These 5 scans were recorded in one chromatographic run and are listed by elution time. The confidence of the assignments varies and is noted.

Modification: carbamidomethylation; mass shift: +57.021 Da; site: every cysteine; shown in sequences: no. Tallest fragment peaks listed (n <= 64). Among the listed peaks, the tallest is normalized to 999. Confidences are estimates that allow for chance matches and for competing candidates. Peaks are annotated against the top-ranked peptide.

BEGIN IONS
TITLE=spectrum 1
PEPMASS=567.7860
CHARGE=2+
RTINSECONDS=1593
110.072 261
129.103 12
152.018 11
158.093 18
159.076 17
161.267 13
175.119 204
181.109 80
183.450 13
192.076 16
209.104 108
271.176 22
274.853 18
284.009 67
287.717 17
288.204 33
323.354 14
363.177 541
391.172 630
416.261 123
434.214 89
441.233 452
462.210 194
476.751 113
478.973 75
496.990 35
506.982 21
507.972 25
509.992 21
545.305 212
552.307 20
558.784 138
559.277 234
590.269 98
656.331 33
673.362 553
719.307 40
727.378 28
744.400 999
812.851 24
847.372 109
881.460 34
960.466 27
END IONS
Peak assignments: 175.119: y1 +R | 288.204: y2 +I | 416.261: y3 +Q | 545.305: y4 +E | 673.362: y5 +Q | 744.400: y6 +A | 881.460: y7 +H | 441.233: y7^2 | 476.751: y8^2 +A | 391.172: b4 | 462.210: b5 +A | 590.269: b6 +Q | 719.307: b7 +E | 847.372: b8 +Q | 158.093: y1-NH3 | 271.176: y2-NH3 | 656.331: y5-NH3 | 727.378: y6-NH3 | 363.177: a4 | 434.214: a5 | 558.784: p-H2O^2 | 559.277: p-NH3^2 | 181.109: internal-AH-CO | 209.104: internal-AH | 110.072: immonium H
Possible identities:
1) [Gln->pyro-Glu]-QAAHAQEQIR | 99%
Elemental formula: C47H75N17O16 | Calculated mass: 1133.5578 Da | Matched intensity: 92% | Observed mass: 1133.557 Da | Order not fixed by the main ion series: Q1-A2

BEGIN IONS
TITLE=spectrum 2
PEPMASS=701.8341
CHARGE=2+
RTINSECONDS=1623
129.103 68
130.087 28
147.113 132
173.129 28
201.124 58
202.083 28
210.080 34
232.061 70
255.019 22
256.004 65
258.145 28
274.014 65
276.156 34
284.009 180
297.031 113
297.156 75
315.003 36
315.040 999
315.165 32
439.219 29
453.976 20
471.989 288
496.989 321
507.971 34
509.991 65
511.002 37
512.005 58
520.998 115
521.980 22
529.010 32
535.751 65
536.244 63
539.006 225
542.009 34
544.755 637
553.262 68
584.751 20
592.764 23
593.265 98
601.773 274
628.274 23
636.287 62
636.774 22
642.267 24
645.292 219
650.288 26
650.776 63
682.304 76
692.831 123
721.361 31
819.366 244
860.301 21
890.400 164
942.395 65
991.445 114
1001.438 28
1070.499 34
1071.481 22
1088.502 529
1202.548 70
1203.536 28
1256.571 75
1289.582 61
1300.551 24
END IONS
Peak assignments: 147.113: y1 +K | 276.156: y2 +E | 439.219: y3 +Y | 553.262: y4 +N | 682.304: y5 +E | 819.366: y6 +H | 890.400: y7 +A | 991.445: y8 +T | 1088.502: y9 +P | 544.755: y9^2 | 1202.548: y10 +N | 601.773: y10^2 | 1289.582: y11 +S | 645.292: y11^2 | 201.124: b2 +IS | 315.165: b3 +N | 721.361: b7 | 129.103: y1-H2O | 130.087: y1-NH3 | 258.145: y2-H2O | 1070.499: y9-H2O | 1071.481: y9-NH3 | 535.751: y9-H2O^2 | 592.764: y10-H2O^2 | 593.265: y10-NH3^2 | 636.287: y11-H2O^2 | 636.774: y11-NH3^2 | 297.156: b3-H2O | 173.129: a2 | 692.831: p-H2O^2 | 202.083: internal-SN | 536.244: internal-PTAHE | 650.288: internal-PTAHEN
Possible identities:
1) ISNPTAHENYEK | 99%
Elemental formula: C60H91N17O22 | Calculated mass: 1401.6525 Da | Matched intensity: 53% | Observed mass: 1401.654 Da | Order not fixed by the main ion series: none

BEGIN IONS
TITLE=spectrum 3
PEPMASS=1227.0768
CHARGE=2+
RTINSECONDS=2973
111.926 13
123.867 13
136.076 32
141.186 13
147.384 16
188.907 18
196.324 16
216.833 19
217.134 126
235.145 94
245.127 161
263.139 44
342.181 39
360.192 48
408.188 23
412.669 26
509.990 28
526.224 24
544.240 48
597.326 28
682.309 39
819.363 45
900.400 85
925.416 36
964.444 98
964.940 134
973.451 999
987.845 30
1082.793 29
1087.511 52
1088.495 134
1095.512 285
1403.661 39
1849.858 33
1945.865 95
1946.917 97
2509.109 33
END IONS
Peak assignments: 682.309: y5 | 819.363: y6 +H | 1088.495: y9 +PTA | 973.451: y17^2 | 1095.512: y19^2 +PF | 263.139: b2 +YV | 360.192: b3 +P | 964.444: y17-H2O^2 | 964.940: y17-NH3^2 | 245.127: b2-H2O | 342.181: b3-H2O | 235.145: a2 | 544.240: internal-PPFSD | 136.076: immonium Y
Possible identities:
1) YVPFPPFSDISNPTAHENYEK picked at isotope +1 | 90%
Elemental formula: C114H158N26O35 | Calculated mass: 2451.1383 Da | Matched intensity: 71% | Observed mass: 2452.139 Da (M+1 peak) | Order not fixed by the main ion series: Y1-V2, P5-N12, P13-A15, E17-K21

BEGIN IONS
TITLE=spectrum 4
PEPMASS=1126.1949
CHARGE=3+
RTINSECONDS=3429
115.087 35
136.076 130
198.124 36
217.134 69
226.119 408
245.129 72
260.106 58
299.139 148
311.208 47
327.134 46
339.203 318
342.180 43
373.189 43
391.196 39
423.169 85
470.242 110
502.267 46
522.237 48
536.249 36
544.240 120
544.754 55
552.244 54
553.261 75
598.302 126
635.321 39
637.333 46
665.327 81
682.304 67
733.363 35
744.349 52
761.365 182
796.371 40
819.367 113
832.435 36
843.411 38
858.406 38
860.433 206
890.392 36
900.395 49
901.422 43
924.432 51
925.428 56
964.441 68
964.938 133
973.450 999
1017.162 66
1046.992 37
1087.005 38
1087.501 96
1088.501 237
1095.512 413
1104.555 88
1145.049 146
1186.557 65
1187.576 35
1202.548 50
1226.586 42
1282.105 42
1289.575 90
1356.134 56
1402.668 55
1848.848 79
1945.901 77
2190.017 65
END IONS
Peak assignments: 553.261: y4 | 682.304: y5 +E | 819.367: y6 +H | 890.392: y7 +A | 1088.501: y9 +PT | 544.754: y9^2 | 1202.548: y10 +N | 1289.575: y11 +S | 1402.668: y12 +I | 1848.848: y16 | 1945.901: y17 +P | 973.450: y17^2 | 1046.992: y18^2 +F | 2190.017: y19 +P | 1095.512: y19^2 | 1145.049: y20^2 +V | 1226.586: y21^2 +Y | 1356.134: y23^2 +MQ | 327.134: b2 +YY | 552.244: b4 +PQ | 665.327: b5 +I | 796.371: b6 +M | 924.432: b7 +Q | 1087.501: b8 +Y | 1186.557: b9 +V | 536.249: y9-NH3^2 | 964.441: y17-H2O^2 | 964.938: y17-NH3^2 | 1087.005: y19-NH3^2 | 1282.105: y22-NH3^2 | 299.139: a2 | 637.333: a5 | 198.124: internal-PQ-CO | 217.134: internal-PF-CO | 226.119: internal-PQ | 245.129: internal-PF | 260.106: internal-MQ | 339.203: internal-PQI | 342.180: internal-PFP | 373.189: internal-QIM | 391.196: internal-QYV | 423.169: internal-MQY | 470.242: internal-PQIM | 502.267: internal-YPQI | 522.237: internal-MQYV | 544.240: internal-PPFSD | 598.302: internal-PQIMQ | 761.365: internal-PQIMQY | 136.076: immonium Y | 925.428: b7 iso1
Possible identities:
1) YYPQIMQYVPFPPFSDISNPTAHENYEK picked at isotope +1 | 90%
Elemental formula: C158H219N35O46S | Calculated mass: 3374.5594 Da | Matched intensity: 87% | Observed mass: 3375.563 Da (M+1 peak) | Order not fixed by the main ion series: P3-Q4, P13-D16, P20-T21, N25-K28

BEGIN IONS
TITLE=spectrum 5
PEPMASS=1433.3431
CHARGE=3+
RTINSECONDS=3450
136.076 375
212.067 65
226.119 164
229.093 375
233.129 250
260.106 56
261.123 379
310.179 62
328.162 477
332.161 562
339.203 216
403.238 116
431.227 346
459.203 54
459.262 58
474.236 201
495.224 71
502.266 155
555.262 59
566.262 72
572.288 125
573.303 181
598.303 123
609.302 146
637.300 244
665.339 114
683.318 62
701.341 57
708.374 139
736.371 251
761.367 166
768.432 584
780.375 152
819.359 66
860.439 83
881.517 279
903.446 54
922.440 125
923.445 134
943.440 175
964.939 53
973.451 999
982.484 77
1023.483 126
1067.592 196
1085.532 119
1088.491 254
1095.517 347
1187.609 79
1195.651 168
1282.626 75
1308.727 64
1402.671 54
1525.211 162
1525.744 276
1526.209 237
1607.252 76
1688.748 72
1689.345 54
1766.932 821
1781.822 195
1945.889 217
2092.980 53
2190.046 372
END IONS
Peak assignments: 819.359: y6 | 1088.491: y9 +PTA | 1402.671: y12 +ISN | 1945.889: y17 | 973.451: y17^2 | 2092.980: y18 +F | 2190.046: y19 +P | 1095.517: y19^2 | 1525.211: y26^2 | 566.262: b5 | 637.300: b6 +A | 736.371: b7 +V | 922.440: b8 +W | 964.939: y17-NH3^2 | 609.302: a6 | 708.374: a7 | 332.161: internal-AYP | 339.203: internal-PQI | 431.227: internal-PYAV | 495.224: internal-AYPY | 502.266: internal-YPQI | 598.303: internal-PQIMQ | 761.367: internal-PQIMQY | 780.375: internal-PYAVWY | 136.076: immonium Y | 923.445: b8 iso1
Possible identities:
1) AAYPYAVWYYPQIMQYVPFPPFSDISNPTAHENYEK picked at isotope +1 | 70%
2) AAYPYAVWYYPQIMQ[Deamidated]YVPFPPFSDISNPTAHENYEK | 10%
3) AAYPYAVWYYPQ[Deamidated]IMQYVPFPPFSDISNPTAHENYEK | 10%
Observed mass: 4297.007 Da (M+1 peak)

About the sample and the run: The sample comes from Homo sapiens. Method used for fragmentation: HCD.